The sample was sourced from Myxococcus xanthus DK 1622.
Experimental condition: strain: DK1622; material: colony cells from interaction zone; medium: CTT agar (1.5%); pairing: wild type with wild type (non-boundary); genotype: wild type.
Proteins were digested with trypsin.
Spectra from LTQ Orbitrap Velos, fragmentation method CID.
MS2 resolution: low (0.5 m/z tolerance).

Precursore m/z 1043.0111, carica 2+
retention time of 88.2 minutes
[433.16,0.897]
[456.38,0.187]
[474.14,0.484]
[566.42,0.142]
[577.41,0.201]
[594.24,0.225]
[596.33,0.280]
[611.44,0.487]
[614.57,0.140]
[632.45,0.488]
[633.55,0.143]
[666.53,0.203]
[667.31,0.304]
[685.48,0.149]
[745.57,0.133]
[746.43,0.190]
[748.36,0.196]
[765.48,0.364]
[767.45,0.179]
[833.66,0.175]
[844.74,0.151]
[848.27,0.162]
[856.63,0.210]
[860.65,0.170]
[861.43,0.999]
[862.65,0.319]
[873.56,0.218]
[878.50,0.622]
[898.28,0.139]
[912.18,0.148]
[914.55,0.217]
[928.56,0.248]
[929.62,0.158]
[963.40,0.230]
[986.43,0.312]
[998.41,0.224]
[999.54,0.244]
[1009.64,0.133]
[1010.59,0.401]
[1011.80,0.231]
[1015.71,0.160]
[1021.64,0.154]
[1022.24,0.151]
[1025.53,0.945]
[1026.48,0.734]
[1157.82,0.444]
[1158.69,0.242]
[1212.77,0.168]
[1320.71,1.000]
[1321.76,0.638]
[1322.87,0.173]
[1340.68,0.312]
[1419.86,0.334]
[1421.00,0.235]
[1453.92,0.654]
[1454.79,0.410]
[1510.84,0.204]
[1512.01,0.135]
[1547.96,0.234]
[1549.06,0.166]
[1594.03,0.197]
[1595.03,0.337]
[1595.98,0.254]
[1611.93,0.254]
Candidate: DFFQQVYFHQLGTPTEK (prob. 99%)
Chemical formula: C98H137N23O28
Calculated mass: 2084.0003 Da
Share of listed intensity explained: 46%
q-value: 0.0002
Protein match: prolyl oligopeptidase (MXAN_3129, Q1D7P1)
Residues: 242-258
Measured neutral mass: 2084.008 Da
Order taken from the database: D1-F2, F3-Q4, P14-K17
Ion assignments:
* 474.14 = y4+
* 632.45 = y6+
* 745.57 = y7+
* 873.56 = y8+
* 1010.59 = y9+
* 1157.82 = y10+
* 1320.71 = y11+
* 1419.86 = y12+
* 1547.96 = y13+
* 912.18 = y15++
* 666.53 = b5+
* 765.48 = b6+
* 928.56 = b7+
* 1212.77 = b9+
* 1340.68 = b10+
* 1453.92 = b11+
* 1510.84 = b12+
* 1611.93 = b13+
* 456.38 = y4-H2O+
* 856.63 = y8-NH3+
* 748.36 = b6-NH3+
* 633.55 = y6+ isotope
* 929.62 = b7+ isotope
* 1158.69 = y10+ isotope
* 1321.76 = y11+ isotope
* 1421.00 = y12+ isotope
* 1454.79 = b11+ isotope
* 1512.01 = b12+ isotope
* 1549.06 = y13+ isotope